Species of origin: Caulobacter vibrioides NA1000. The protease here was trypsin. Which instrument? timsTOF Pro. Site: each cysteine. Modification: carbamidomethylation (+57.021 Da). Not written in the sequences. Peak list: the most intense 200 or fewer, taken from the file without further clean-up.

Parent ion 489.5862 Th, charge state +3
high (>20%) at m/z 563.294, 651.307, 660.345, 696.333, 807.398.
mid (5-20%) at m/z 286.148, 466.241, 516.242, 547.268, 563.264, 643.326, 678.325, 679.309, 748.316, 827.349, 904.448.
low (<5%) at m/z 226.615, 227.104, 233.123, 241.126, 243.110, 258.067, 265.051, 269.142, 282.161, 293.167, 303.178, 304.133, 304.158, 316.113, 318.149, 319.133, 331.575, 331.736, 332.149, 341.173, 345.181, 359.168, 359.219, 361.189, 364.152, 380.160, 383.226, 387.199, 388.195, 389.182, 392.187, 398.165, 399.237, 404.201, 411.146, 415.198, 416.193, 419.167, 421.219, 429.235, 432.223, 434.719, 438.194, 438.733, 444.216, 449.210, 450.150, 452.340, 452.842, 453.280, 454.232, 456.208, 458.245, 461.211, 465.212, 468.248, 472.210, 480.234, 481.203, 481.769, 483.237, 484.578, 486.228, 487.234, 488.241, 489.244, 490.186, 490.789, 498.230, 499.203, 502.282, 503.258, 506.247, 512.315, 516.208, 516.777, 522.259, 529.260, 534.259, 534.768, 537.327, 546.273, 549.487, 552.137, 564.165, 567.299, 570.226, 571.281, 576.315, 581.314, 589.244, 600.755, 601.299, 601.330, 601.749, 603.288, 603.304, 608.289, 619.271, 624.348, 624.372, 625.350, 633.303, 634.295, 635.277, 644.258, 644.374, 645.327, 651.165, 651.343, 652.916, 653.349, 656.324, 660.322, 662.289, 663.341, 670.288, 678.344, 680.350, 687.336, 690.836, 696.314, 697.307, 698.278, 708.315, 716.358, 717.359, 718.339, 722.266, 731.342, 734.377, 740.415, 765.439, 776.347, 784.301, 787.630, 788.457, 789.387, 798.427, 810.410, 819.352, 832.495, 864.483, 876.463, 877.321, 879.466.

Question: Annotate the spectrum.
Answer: 303.178 [y(3)+] | 466.241 [y(4)+] | 563.294 [y(5)+] | 660.345 [y(6)+] | 286.148 [b(2)+] | 415.198 [b(3)+] | 516.242 [b(4)+] | 679.309 [b(5)+] | 807.398 [b(6)+] | 404.201 [b(6)++] | 904.448 [b(7)+] | 449.210 [y(4)-NH3+] | 546.273 [y(5)-NH3+] | 643.326 [y(6)-NH3+] | 398.165 [b(3)-NH3+] | 498.230 [b(4)-H2O+] | 789.387 [b(6)-H2O+] | 444.216 [b(7)-NH3++] | 387.199 [a(3)+] | 651.307 [a(5)+] | 876.463 [a(7)+] | 389.182 [int PYGA] | 522.259 [int ETYK]

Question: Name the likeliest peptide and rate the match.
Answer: ERETYKPPYGAR (0.99)

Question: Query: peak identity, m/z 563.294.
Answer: What appears at m/z 563.294 is y(5)+, namely the last 5 residues (PYGAR), charge 1+.